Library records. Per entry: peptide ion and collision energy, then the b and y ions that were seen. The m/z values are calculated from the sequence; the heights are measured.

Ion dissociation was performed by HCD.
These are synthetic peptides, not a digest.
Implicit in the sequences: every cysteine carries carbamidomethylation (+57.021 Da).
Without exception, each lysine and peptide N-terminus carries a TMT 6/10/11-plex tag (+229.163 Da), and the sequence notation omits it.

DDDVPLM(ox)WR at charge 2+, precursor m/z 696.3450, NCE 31
175.1190, 220 "y1"
345.1971, 130 "b1"
361.1983, 90 "y2"
460.2241, 280 "b2"
508.2337, 10 "y3"
575.2510, 999 "b3"
674.3195, 519 "b4"
718.3705, 70 "y5"
771.3722, 90 "b5"
817.4389, 260 "y6"
884.4563, 250 "b6"
932.4658, 70 "y7"
1031.4917, 90 "b7"
1047.4928, 30 "y8"

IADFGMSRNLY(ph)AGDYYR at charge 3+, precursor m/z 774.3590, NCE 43
175.1190, 869 "y1"
338.1823, 20 "y2"
343.2543, 440 "b1"
414.2914, 220 "b2"
501.2456, 250 "y3"
529.3184, 999 "b3"
554.2946, 110 "b8²⁺"
611.3160, 120 "b9²⁺"
667.8580, 120 "b10²⁺"
673.2940, 40 "y5"
676.3867, 150 "b4"
729.3141, 20 "y11²⁺"
733.4082, 519 "b5"
744.3311, 90 "y6"
823.3451, 20 "y13²⁺"
864.4487, 180 "b6"
896.8793, 120 "y14²⁺"
951.4807, 70 "b7"
987.3608, 190 "y7"
989.9113, 20 "y16²⁺"
1100.4448, 70 "y8"
1214.4878, 50 "y9"

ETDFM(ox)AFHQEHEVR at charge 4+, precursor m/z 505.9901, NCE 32
175.1190, 90 "y1"
270.6481, 50 "y4²⁺"
274.1874, 90 "y2"
312.1545, 30 "y7³⁺"
359.2128, 80 "b1"
361.1773, 40 "y8³⁺"
384.8564, 40 "y9³⁺"
399.1987, 30 "y6²⁺"
403.2299, 130 "y3"
433.8681, 30 "y10³⁺"
460.2605, 90 "b2"
467.7281, 529 "y7²⁺"
482.8910, 40 "y11³⁺"
540.2889, 160 "y4"
541.2623, 280 "y8²⁺"
575.2874, 999 "b3"
576.7809, 500 "y9²⁺"
650.2986, 160 "y10²⁺"
669.3315, 150 "y5"
676.8108, 10 "b9²⁺"
722.3558, 480 "b4"
723.8328, 20 "y11²⁺"
741.3320, 20 "b10²⁺"
781.3463, 20 "y12²⁺"
797.3900, 230 "y6"
869.3912, 30 "b5"
934.4490, 70 "y7"
940.4283, 30 "b6"
1081.5173, 10 "y8"

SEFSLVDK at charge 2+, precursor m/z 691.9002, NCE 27
317.2022, 90 "b1"
376.2757, 999 "y1"
446.2448, 200 "b2"
491.3027, 200 "y2"
590.3711, 170 "y3"
593.3132, 140 "b3"
680.3453, 110 "b4"
703.4551, 90 "y4"
790.4872, 140 "y5"
793.4293, 120 "b5"
892.4977, 110 "b6"
937.5556, 150 "y6"
1007.5247, 579 "b7"
1066.5981, 60 "y7"

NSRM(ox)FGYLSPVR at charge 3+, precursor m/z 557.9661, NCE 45
175.1190, 999 "y1"
186.1237, 40 "y3²⁺"
274.1874, 40 "y2"
294.1768, 250 "b3²⁺"
344.2131, 250 "b1"
367.6945, 10 "b4²⁺"
371.2401, 290 "y3"
431.2452, 210 "b2"
458.2722, 360 "y4"
469.7394, 40 "b6²⁺"
551.2711, 80 "b7²⁺"
571.3562, 290 "y5"
587.3463, 20 "b3"
607.8131, 20 "b8²⁺"
651.3291, 20 "b9²⁺"
734.4196, 120 "y6"
791.4410, 300 "y7"
938.5094, 190 "y8"

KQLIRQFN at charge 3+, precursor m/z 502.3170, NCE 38
133.0608, 400 "y1"
280.1292, 111 "y2"
294.2177, 377 "b1²⁺"
358.2470, 477 "b2²⁺"
414.7890, 999 "b3²⁺"
471.3311, 699 "b4²⁺"
549.3816, 389 "b5²⁺"
564.2889, 44 "y4"
613.4109, 78 "b6²⁺"
677.3729, 111 "y5"
790.4570, 78 "y6"
918.5156, 133 "y7"

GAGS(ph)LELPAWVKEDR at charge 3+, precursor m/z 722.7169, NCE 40
175.1190, 999 "y1"
287.1917, 170 "b1"
290.1459, 340 "y2"
358.2288, 170 "b2"
415.2502, 190 "b3"
419.1885, 60 "y3"
531.3007, 120 "y6²⁺"
615.3456, 859 "y8²⁺"
671.8876, 380 "y9²⁺"
776.4464, 130 "y4"
824.3752, 90 "b6"
875.5148, 120 "y5"
1061.5941, 110 "y6"
1132.6312, 70 "y7"
1229.6840, 500 "y8"
1471.8107, 70 "y10"

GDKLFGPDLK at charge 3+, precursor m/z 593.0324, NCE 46
287.1917, 110 "b1"
376.2757, 579 "y1"
380.2419, 260 "b3²⁺"
402.2186, 989 "b2"
436.7839, 190 "b4²⁺"
489.3598, 999 "y2"
510.3181, 150 "b5²⁺"
538.8289, 110 "b6²⁺"
587.3552, 80 "b7²⁺"
644.8687, 270 "b8²⁺"
688.4393, 210 "y8²⁺"
701.4395, 270 "y4"
758.4610, 410 "y5"
759.4765, 240 "b3"
872.5605, 110 "b4"
905.5294, 250 "y6"
1018.6135, 90 "y7"
1019.6290, 80 "b5"

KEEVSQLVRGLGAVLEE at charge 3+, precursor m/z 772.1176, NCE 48
148.0604, 320 "y1"
277.1030, 40 "y2"
294.2177, 90 "b1²⁺"
358.7390, 250 "b2²⁺"
423.2603, 559 "b3²⁺"
472.7945, 180 "b4²⁺"
516.3105, 190 "b5²⁺"
580.3398, 999 "b6²⁺"
587.4281, 160 "b1"
636.8818, 739 "b7²⁺"
686.4160, 210 "b8²⁺"
716.4707, 110 "b2"
764.4666, 70 "b9²⁺"
792.9773, 40 "b10²⁺"
845.5133, 140 "b3"
849.5193, 60 "b11²⁺"
878.0301, 270 "b12²⁺"
913.5486, 150 "b13²⁺"
944.5817, 90 "b4"
1031.6138, 70 "b5"
1159.6724, 90 "b6"
1272.7563, 60 "b7"

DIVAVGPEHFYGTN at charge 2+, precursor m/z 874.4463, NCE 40
133.0608, 100 "y1"
234.1084, 50 "y2"
291.1299, 20 "y3"
345.1971, 609 "b1"
458.2812, 480 "b2"
511.2223, 20 "y9²⁺"
557.3496, 659 "b3"
574.3191, 310 "b9²⁺"
628.3867, 999 "b4"
647.8533, 40 "b10²⁺"
727.4551, 490 "b5"
729.3849, 10 "b11²⁺"
738.3206, 20 "y6"
784.4766, 410 "b6"
881.5294, 10 "b7"
1010.5720, 290 "b8"

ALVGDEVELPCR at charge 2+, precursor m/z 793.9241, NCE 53
175.1190, 390 "y1"
301.2073, 999 "b1"
335.1496, 50 "y2"
414.2914, 529 "b2"
432.2024, 200 "y3"
513.3598, 180 "b3"
545.2864, 180 "y4"
570.3813, 80 "b4"
685.4082, 500 "b5"
773.3975, 30 "y6"
814.4508, 240 "b6"
902.4400, 40 "y7"
913.5192, 20 "b7"

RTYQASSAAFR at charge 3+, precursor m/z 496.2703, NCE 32
175.1190, 500 "y1"
193.6393, 50 "b1²⁺"
244.1631, 90 "b2²⁺"
276.1505, 10 "y5²⁺"
319.6665, 10 "y6²⁺"
322.1874, 50 "y2"
325.6948, 90 "b3²⁺"
386.2713, 10 "b1"
389.7241, 220 "b4²⁺"
393.2245, 170 "y3"
425.2426, 100 "b5²⁺"
464.2616, 270 "y4"
468.7587, 150 "b6²⁺"
487.3190, 10 "b2"
512.2747, 420 "b7²⁺"
547.7932, 889 "b8²⁺"
551.2936, 420 "y5"
583.3118, 999 "b9²⁺"
638.3256, 559 "y6"
650.3823, 150 "b3"
656.8460, 180 "b10²⁺"
709.3628, 410 "y7"
778.4409, 30 "b4"
837.4213, 70 "y8"
849.4780, 20 "b5"
1000.4847, 90 "y9"
1023.5421, 20 "b7"
1094.5792, 40 "b8"
1101.5323, 40 "y10"
1165.6163, 80 "b9"

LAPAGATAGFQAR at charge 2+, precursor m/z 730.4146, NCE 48
175.1190, 410 "y1"
246.1561, 100 "y2"
343.2543, 999 "b1"
374.2146, 50 "y3"
414.2914, 470 "b2"
511.3441, 20 "b3"
521.2831, 30 "y4"
578.3045, 70 "y5"
582.3813, 110 "b4"
639.4027, 220 "b5"
649.3416, 70 "y6"
710.4398, 150 "b6"
750.3893, 20 "y7"
811.4875, 50 "b7"
821.4265, 20 "y8"
878.4479, 50 "y9"
882.5247, 20 "b8"
939.5461, 40 "b9"
949.4850, 50 "y10"
1046.5377, 110 "y11"
1117.5748, 60 "y12"

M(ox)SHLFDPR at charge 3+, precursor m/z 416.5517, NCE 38
175.1190, 270 "y1"
272.1717, 999 "y2"
301.1519, 140 "b3²⁺"
357.6939, 20 "b4²⁺"
377.2056, 30 "b1"
464.2376, 40 "b2"
601.2966, 70 "b3"